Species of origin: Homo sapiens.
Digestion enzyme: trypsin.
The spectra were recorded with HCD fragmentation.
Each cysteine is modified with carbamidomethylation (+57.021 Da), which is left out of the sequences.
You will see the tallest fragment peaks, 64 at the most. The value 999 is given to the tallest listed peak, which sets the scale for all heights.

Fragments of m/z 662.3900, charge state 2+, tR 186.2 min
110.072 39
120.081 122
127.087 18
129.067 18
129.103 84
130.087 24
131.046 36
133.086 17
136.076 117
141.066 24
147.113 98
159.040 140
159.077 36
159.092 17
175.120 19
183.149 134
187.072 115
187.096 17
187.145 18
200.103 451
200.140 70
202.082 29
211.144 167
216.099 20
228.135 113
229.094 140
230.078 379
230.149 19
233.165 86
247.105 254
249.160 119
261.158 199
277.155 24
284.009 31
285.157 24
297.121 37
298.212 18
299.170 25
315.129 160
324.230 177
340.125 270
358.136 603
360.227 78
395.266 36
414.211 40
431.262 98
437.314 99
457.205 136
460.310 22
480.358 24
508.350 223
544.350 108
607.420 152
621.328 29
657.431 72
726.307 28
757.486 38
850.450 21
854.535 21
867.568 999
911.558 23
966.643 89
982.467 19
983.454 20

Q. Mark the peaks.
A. y1-H2O 129.103; y1-NH3 130.087; a1 131.046; y1 147.113; b1 159.040; internal-PI-CO 183.149; internal-AQ 200.103; internal-QV-CO 200.140; a2 202.082; internal-PI 211.144; internal-QV 228.135; b2 230.078; y2 261.158; internal-AVN 285.157; internal-ILA 298.212; internal-AQV 299.170; internal-PII 324.230; b3-H2O 340.125; b3 358.136; y3 360.227; y4 431.262; internal-PIIL 437.314; b4 457.205; internal-PIILA 508.350; y5 544.350; internal-PIILAV 607.420; y6 657.431; y8 867.568; y9 966.643

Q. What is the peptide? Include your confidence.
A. (+43.01)-DAQVPIILAVNK - 0.99

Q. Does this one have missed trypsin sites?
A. Zero missed sites.

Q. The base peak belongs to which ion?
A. The identity of the m/z 867.568 peak is y8: the last 8 residues (PIILAVNK), charge 1+.

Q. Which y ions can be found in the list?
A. y1, y2, y3, y4, y5, y6, y8 and y9.